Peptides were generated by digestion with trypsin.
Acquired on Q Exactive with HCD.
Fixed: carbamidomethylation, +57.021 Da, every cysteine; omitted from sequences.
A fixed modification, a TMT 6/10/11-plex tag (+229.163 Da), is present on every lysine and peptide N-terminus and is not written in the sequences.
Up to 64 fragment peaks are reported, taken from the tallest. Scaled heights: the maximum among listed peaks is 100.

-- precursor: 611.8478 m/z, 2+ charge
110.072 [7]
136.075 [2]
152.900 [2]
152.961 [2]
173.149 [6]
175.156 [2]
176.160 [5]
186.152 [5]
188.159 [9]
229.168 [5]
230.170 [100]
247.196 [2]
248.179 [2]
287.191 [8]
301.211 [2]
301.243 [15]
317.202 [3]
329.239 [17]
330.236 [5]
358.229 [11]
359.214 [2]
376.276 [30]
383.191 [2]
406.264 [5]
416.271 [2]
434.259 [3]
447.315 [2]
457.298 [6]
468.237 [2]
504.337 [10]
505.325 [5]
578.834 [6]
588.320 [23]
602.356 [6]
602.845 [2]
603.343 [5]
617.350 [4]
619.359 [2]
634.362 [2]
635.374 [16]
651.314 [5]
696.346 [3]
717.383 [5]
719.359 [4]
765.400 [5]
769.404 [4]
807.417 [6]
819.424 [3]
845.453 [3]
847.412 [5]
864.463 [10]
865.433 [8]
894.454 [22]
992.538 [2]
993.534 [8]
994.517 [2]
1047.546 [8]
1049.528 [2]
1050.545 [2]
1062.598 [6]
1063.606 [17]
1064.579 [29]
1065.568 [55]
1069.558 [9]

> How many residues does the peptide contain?
Peptide length = 7 residues.

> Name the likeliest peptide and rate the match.
VSGDMQK (0.98)

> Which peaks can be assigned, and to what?
y1 376.276
y2 504.337
y3 635.374
y5 807.417
y6 894.454
b1 329.239
b2 416.271
b4 588.320
b5 719.359
b6 847.412
a1 301.243
a6 819.424
p-H2O^2+ 602.845
whole tag 230.170

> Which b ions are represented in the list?
b1, b2, b4, b5 and b6.

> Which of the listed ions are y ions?
y1, y2, y3, y5 and y6.

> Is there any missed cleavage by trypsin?
There are none.

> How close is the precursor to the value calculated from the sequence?
From the calculated m/z, 611.8469, an error of +1.4 ppm follows.